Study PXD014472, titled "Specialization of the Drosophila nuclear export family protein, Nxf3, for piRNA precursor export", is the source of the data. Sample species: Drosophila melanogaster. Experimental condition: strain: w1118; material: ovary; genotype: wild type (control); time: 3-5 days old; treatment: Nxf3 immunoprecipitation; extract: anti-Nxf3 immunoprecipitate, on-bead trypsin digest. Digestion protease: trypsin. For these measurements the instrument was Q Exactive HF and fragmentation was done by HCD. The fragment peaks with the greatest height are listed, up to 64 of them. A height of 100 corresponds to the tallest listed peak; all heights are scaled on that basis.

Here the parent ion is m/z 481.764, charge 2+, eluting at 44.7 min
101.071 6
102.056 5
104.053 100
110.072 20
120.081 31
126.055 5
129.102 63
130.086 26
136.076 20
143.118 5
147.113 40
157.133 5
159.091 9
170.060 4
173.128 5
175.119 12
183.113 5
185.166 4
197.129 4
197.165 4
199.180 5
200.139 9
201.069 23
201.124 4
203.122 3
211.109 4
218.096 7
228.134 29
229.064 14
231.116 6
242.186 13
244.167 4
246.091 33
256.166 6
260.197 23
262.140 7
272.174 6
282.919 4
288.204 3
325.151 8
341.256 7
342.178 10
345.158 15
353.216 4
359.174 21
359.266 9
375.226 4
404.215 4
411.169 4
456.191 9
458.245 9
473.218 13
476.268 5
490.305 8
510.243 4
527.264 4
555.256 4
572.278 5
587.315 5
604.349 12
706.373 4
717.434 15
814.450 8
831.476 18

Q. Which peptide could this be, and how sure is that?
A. MNLNMVIK [almost certain, 99%]

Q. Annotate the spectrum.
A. imm(M) = 104.05, y1-H2O = 129.10, y1 = 147.11, b2 = 246.09, int. NL = 228.13, y1-NH3 = 130.09, y2 = 260.20, b3 = 359.17, y7 = 831.48, y6 = 717.43, int. NMV = 345.16, b2-NH3 = 229.06, b4 = 473.22, y2-H2O = 242.19, y5 = 604.35, int. NLN = 342.18, y3 = 359.27, int. NL-CO = 200.14, b4-NH3 = 456.19, int. LNMV = 458.25, y4 = 490.31, y7-NH3 = 814.45, a2 = 218.10, y3-H2O = 341.26, int. MV = 231.12, int. MV-CO = 203.12

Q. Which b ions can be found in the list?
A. b2, b3 and b4.

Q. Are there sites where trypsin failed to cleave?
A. None were missed.